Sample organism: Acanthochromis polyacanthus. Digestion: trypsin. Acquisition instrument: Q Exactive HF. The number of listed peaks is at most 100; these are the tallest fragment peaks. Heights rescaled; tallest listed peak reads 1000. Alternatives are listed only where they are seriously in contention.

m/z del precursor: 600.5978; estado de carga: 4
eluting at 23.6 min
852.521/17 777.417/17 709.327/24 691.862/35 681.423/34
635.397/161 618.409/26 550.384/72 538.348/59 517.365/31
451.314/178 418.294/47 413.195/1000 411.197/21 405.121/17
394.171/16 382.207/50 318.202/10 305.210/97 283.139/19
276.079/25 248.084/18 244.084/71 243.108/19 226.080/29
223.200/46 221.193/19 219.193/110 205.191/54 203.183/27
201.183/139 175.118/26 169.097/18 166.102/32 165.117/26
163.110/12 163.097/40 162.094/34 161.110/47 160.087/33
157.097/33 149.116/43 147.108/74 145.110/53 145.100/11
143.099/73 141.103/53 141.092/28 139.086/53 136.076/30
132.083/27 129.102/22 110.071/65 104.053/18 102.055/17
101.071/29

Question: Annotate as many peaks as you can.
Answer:
451.314: y1 +K(itraq8)
538.348: y2 +S
635.397: y3 +P
318.202: y3++
418.294: b1 +(itraq8)-L
517.365: b2 +V
618.409: b3 +T
852.521: b5 +PH
691.862: b10++
101.071: immonium Q
102.055: immonium E
110.071: immonium H
305.210: cleaved tag

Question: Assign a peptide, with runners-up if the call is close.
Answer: (itraq8)-LVTPHGESEQIGVIPSK(itraq8) - 0.99

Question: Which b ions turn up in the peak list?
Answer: b1, b2, b3, b5 and b10.

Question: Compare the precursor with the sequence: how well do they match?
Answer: Calculated m/z 600.5993 implies an error of -2.5 ppm.

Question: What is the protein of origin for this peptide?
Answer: Discs, large homolog 3 (Drosophila) (A0A3Q1G508), residues 542 to 558; it is shared, with other genes numbering 1.

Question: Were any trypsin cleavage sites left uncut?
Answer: It has none.